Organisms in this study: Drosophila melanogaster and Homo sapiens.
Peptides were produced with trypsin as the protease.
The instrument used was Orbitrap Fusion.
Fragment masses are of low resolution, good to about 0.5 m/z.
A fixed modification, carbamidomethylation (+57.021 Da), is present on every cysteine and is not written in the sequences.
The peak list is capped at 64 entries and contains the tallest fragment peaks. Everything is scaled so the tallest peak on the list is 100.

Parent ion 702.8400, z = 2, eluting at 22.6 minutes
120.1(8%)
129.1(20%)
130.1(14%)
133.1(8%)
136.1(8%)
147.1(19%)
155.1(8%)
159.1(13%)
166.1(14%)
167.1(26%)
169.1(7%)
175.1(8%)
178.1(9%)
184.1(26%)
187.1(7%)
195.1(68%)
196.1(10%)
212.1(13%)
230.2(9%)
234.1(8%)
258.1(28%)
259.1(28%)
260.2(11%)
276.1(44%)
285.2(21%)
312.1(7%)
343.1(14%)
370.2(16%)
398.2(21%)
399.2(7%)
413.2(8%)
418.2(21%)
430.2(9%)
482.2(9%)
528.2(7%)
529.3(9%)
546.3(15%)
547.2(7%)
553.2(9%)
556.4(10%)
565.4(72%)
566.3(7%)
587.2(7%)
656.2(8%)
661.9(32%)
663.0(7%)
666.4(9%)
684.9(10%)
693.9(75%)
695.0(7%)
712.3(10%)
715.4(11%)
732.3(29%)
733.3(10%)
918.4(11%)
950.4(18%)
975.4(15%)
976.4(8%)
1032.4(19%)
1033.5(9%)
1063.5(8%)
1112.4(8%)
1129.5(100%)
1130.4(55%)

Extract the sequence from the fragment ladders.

The precursor sits at m/z 702.8400 with charge 2+, so the neutral mass is 1403.665 Da.

y ladder as read from the C-terminus, with water plus a proton (19.018) as the base:
y1 147.1: +128.1 = K/Q
y2 260.2: +113.1 = L/I
y4 418.2: +158.0 = a gap that fits A + S, or G + T (order open)
y5 546.3: +128.1 = K/Q
y6 732.3: +186.0 = W
y7 918.4: +186.1 = W
y8 975.4: +57.0 = G
y9 1032.4: +57.0 = G
y10 1129.5: +97.1 = P
The whole peptide (MH+) lies 275.2 above the last y ion, matching a gap that fits C(+57.02) + D, or F + K/Q, or K/Q + M(+15.99) (order open)

We read the b series from the N-terminus, starting from a proton (1.007):
b2 276.1: +275.1 = a gap that fits C(+57.02) + D, or F + K/Q, or K/Q + M(+15.99) (order open)
b4 430.2: +154.1 = a gap that fits G + P (order open)

Combined: <275.1>PGGWW(K/Q)<158.0>L(K/Q). These steps give only the mass of each gap. Read L as L or I.

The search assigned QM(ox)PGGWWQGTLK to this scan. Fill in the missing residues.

- QM(ox): calculated 275.094, observed 275.1
- GT: calculated 158.069, observed 158.0
Whole peptide: calculated 1403.666 Da, measured 1403.665.

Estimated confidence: very high
Peak annotations:
ion	m/z
y10	1129.5
parent-H2O^2	693.9
y10^2	565.4
y10 13C	1130.4
b2	276.1
y6	732.3
b2-H2O	258.1
y4	418.2
y1-H2O	129.1
y9	1032.4
y1	147.1
y5	546.3
y8	975.4
y3-H2O	343.1
immonium W	159.1
y2	260.2
y7	918.4
y6 13C	733.3
y9 13C	1033.5
y5-NH3	529.3
b4	430.2
y8 13C	976.4
b4-NH3	413.2
y10-NH3	1112.4
b6-NH3	656.2
y5-H2O	528.2
y5 13C	547.2